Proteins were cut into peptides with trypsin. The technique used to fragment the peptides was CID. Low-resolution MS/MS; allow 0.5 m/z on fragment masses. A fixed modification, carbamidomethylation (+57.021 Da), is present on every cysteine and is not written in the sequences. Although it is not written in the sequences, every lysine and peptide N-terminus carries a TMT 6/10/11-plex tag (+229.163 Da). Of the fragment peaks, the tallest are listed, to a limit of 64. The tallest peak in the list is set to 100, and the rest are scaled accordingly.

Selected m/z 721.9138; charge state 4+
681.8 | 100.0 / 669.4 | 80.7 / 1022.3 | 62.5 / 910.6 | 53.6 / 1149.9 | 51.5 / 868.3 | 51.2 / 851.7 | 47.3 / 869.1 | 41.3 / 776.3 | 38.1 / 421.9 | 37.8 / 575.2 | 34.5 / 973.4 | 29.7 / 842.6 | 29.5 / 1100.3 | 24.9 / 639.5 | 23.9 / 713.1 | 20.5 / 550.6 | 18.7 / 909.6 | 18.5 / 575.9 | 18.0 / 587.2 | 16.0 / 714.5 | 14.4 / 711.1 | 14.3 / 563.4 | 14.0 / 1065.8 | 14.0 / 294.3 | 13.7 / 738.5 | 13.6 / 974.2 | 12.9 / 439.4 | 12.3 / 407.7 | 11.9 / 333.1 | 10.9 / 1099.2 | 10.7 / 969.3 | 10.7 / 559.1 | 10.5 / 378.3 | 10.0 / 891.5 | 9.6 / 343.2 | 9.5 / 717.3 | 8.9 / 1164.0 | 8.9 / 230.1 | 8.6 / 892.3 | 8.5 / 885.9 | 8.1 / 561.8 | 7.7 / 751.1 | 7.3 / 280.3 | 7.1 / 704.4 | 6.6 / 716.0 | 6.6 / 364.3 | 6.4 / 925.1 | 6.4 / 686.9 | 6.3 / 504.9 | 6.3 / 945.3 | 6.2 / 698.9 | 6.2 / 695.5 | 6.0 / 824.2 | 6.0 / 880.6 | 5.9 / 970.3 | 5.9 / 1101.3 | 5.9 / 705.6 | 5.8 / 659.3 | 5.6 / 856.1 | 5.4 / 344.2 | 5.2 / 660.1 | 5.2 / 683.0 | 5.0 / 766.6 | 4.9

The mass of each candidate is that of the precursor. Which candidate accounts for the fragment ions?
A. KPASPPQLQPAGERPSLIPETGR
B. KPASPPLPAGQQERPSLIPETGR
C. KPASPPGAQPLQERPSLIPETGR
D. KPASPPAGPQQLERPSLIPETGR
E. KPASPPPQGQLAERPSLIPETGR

Answer B: KPASPPLPAGQQERPSLIPETGR. Matching the b and y ions to the spectrum gives 26 for A, 29 for B, 27 for C, 27 for D and 27 for E.

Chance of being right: 0.99
Fragment annotation:
* 681.8 = y19^3
* 1022.3 = y19^2
* 1149.9 = y22^2 or b7
* 868.3 = y16^2
* 851.7 = b20^3
* 776.3 = b18^3
* 421.9 = b4^2
* 973.4 = y18^2
* 842.6 = b4
* 639.5 = b14^3
* 575.9 = b7^2
* 711.1 = y20^3
* 563.4 = y10^2
* 1065.8 = y20^2
* 294.3 = b1^2
* 738.5 = b3-NH3 or b17^3
* 333.1 = y3
* 559.1 = y5
* 378.3 = b3^2
* 343.2 = b2^2
* 1164.0 = b18^2
* 280.3 = y5^2
* 925.1 = y17^2
* 880.6 = b13^2